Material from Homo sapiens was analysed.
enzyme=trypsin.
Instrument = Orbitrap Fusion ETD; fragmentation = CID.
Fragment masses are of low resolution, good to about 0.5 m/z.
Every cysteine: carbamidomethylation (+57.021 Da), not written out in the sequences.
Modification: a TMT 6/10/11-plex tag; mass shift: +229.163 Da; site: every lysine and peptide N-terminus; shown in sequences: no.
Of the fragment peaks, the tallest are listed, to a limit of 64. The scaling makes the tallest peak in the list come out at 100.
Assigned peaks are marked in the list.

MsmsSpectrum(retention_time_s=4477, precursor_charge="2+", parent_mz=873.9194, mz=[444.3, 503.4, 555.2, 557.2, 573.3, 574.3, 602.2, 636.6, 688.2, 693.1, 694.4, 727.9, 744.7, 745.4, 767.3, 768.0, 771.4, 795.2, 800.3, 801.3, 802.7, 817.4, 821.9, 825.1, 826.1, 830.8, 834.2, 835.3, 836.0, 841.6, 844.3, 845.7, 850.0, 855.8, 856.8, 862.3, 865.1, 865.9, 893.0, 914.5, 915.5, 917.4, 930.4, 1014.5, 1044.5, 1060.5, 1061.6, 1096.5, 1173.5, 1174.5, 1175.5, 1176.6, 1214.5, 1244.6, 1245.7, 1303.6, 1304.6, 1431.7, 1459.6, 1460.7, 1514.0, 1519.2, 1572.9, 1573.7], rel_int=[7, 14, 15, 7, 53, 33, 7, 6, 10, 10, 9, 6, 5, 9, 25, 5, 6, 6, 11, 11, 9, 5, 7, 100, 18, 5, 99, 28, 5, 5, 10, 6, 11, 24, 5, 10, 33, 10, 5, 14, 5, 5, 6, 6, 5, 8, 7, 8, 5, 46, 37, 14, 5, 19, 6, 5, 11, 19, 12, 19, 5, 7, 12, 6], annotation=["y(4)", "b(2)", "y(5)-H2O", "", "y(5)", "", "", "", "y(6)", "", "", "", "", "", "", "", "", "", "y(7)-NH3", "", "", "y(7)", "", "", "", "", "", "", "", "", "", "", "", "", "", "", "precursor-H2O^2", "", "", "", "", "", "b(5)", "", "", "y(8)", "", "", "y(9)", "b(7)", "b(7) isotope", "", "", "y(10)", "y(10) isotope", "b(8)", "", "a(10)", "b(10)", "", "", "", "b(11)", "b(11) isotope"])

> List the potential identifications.
SWALY[+79.9663]EDEGVIR
Chance of being right: 99%

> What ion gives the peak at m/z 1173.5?
m/z 1173.5 represents y(9), namely the last 9 residues (LYEDEGVIR), charge 1+.

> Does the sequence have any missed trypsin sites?
None present.

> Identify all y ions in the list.
y4, y5, y6, y7, y8, y9 and y10.

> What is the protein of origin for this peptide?
NCK-interacting protein with SH3 domain (NCKIPSD, Q9NZQ3), residues 400 to 411.